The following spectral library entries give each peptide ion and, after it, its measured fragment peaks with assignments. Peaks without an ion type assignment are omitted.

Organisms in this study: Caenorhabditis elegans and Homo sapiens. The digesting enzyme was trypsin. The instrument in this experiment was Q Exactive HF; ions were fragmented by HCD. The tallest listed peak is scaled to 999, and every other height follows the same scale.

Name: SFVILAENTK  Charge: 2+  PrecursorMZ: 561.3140
84.045 99 imm. E-H2O
84.082 147 imm. K-NH3
86.097 999 imm. L/I
87.056 51 imm. N
102.055 122 imm. E
120.081 448 imm. F
129.103 181 y1-H2O
130.087 120 y1-NH3
147.113 183 y1
207.113 900 a2
235.108 680 b2
248.160 68 y2
315.132 43 internal-AEN
334.176 242 b3
345.179 46 y3-NH3
362.205 141 y3
473.233 33 y4-H2O
491.245 101 y4
675.369 196 y6
788.457 199 y7
887.513 87 y8
Est. probability: 0.99

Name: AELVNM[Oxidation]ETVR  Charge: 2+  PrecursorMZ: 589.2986
84.045 70 imm. E-H2O
86.097 999 imm. L/I
102.055 156 imm. E
173.092 405 a2
175.119 221 y1
201.087 857 b2
274.188 31 y2
286.175 31 a3
314.171 283 b3
375.238 85 y3
504.280 98 y4
651.311 71 y5
701.358 402 y6-CH4SO
748.329 38 y6-NH3
765.357 422 y6
800.429 236 y7-CH4SO
864.422 184 y7
886.402 31 b8-H2O
913.508 164 y8-CH4SO
977.511 97 y8
Est. probability: 0.99

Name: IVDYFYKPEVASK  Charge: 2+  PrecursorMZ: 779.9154
120.081 434 imm. F
129.102 700 y1-H2O
130.087 344 y1-NH3
136.076 999 imm. Y
147.113 655 y1
185.165 840 a2
213.160 327 b2
234.145 256 y2
258.145 137 internal-VAS
305.183 142 y3
326.170 131 internal-PEV
328.188 479 b3
397.209 109 internal-PEVA
404.252 83 y4
426.165 269 internal-DYF
454.264 86 internal-KPEV
518.261 139 internal-YKPE
616.323 80 y10^2
630.345 863 y6
673.836 128 y11^2
758.440 179 y7
921.508 207 y8
1068.573 195 y9
1346.668 203 y11
Est. probability: 0.99

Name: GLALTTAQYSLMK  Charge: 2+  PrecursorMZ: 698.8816
101.071 164 imm. Q
104.053 56 imm. M
129.103 456 y1-H2O
130.087 318 y1-NH3
136.076 853 imm. Y
143.118 655 a2
147.113 601 y1
171.113 999 b2
242.150 986 b3
261.124 100 y2-NH3
278.153 170 y2
391.237 88 y3
478.274 163 y4
641.332 181 y5
752.364 61 y6-NH3
769.391 104 y6
840.430 165 y7
941.478 224 y8
1042.527 355 y9
1155.602 64 y10
Est. probability: 0.99

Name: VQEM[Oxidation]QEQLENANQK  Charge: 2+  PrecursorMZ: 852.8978
129.103 532 y1-H2O
130.086 314 y1-NH3
147.113 539 y1
186.088 285 internal-NA
211.109 306 b2-NH3
228.134 999 b2
257.163 134 y2-H2O
258.109 296 internal-QE
258.146 406 y2-NH3
259.074 229 internal-EM[Oxidation]-H2O
275.172 295 y2
277.085 194 internal-EM[Oxidation]
357.178 321 b3
372.188 226 y3-NH3
387.134 283 internal-QEM[Oxidation]-H2O
389.215 369 y3
405.146 306 internal-QEM[Oxidation]
460.252 473 y4
557.276 135 y5-NH3
574.296 698 y5
685.324 146 y6-H2O
703.337 583 y6
794.362 165 y13-H2O^2
816.419 473 y7
944.483 300 y8
1055.516 123 y9-H2O
1073.527 300 y9
1184.558 267 y10-NH3
1201.593 252 y10
1284.626 134 y11-CH4SO
1348.632 262 y11
1413.654 211 y12-CH4SO
Est. probability: 0.99

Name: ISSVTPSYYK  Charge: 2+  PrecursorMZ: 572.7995
84.081 172 imm. K-NH3
86.097 999 imm. L/I
129.103 275 y1-H2O
130.086 206 y1-NH3
136.076 926 imm. Y
147.113 379 y1
173.129 246 a2
183.113 72 b2-H2O
201.123 200 b2
270.144 61 b3-H2O
292.163 30 y2-H2O
310.176 41 y2
379.689 40 y6^2
473.237 43 y3
560.272 39 y4
657.324 190 y5
758.373 87 y6
944.474 70 y8
1031.502 55 y9
Est. probability: 0.99